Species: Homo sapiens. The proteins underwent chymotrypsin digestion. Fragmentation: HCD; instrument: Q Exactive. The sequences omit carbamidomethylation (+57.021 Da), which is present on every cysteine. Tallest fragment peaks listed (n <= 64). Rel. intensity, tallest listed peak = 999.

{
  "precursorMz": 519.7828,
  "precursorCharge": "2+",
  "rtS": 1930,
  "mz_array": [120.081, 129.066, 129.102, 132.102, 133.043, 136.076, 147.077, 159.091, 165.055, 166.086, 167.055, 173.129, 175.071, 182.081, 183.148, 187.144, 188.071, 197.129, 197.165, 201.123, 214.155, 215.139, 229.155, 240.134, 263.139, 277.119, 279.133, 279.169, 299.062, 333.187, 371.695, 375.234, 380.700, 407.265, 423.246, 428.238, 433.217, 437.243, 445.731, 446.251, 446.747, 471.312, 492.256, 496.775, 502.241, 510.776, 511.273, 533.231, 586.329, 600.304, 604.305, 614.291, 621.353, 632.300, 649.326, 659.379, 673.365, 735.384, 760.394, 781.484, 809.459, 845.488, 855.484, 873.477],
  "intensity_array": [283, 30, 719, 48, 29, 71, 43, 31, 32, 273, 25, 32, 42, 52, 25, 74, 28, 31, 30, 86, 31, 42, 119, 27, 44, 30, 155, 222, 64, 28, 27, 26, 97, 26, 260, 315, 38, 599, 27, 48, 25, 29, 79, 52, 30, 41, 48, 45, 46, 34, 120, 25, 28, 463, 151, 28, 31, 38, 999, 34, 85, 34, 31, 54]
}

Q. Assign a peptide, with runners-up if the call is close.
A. SSDRSVKIF (secure, 99%)

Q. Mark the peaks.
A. 760.394 is b_7; 437.243 is b_8++; 632.300 is b_6; 428.238 is b_8-H2O++; 120.081 is imm F; 166.086 is y_1; 279.169 is y_2; 604.305 is a_6; 380.700 is b_7++; 873.477 is b_8; 511.273 is parent-NH3++; 533.231 is b_5; 147.077 is a_2; 175.071 is b_2; 510.776 is parent-H2O++; 845.488 is a_8; 371.695 is b_7-H2O++; 375.234 is y_6++; 407.265 is y_3; 614.291 is b_6-H2O

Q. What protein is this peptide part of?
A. Protein SEC13 homolog (SEC13, P55735), residues 32 to 40.

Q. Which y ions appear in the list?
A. y1, y2, y3 and y6.

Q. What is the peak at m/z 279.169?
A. That peak, m/z 279.169, is y_2: the last 2 residues (IF), charge 1+.

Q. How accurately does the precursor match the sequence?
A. With a calculated m/z of 519.7826, the error comes to +0.5 ppm.